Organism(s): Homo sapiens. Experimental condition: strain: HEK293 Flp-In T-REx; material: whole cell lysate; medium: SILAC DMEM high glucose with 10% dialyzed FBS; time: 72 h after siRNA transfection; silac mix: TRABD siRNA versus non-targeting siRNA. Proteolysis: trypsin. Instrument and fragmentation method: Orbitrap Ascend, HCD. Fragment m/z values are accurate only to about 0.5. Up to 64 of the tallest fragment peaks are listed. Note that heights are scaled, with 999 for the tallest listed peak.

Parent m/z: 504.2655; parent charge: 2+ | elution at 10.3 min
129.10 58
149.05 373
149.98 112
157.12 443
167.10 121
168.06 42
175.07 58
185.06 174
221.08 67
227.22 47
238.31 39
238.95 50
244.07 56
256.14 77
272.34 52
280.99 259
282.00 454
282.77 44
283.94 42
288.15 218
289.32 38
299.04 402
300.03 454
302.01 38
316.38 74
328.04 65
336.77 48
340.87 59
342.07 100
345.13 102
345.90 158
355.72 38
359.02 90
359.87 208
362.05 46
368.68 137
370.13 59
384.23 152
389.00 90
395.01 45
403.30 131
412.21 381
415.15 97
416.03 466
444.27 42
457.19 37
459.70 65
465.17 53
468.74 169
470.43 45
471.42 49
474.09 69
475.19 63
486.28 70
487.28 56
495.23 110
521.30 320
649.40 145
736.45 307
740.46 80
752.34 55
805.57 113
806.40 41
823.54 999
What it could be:
#1 ALSSQHQAR(+10.01), 99%
PTMs: a heavy SILAC label on R9
Chemical formula: C34[13C]6H68N12[15N]4O14
Calculated monoisotopic mass: 1006.5184 Da
Precursor mass error: -1.9 ppm
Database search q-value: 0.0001
Species: Homo sapiens
Neutral mass: 1006.516 Da
What each peak is: 157.12 a(2); 167.10 b(2)-H2O or y(1)-H2O; 185.06 y(1) or b(2); 256.14 y(2); 272.34 b(3); 359.02 b(4); 359.87 y(6)-H2O²⁺; 368.68 y(6)²⁺; 384.23 y(3); 403.30 y(7)-H2O²⁺ or b(8)-H2O²⁺; 412.21 y(7)²⁺ or b(8)²⁺; 468.74 y(8)²⁺; 495.23 parent-H2O²⁺; 521.30 y(4); 649.40 y(5); 736.45 y(6); 752.34 b(7); 805.57 b(8)-H2O or y(7)-H2O; 823.54 y(7)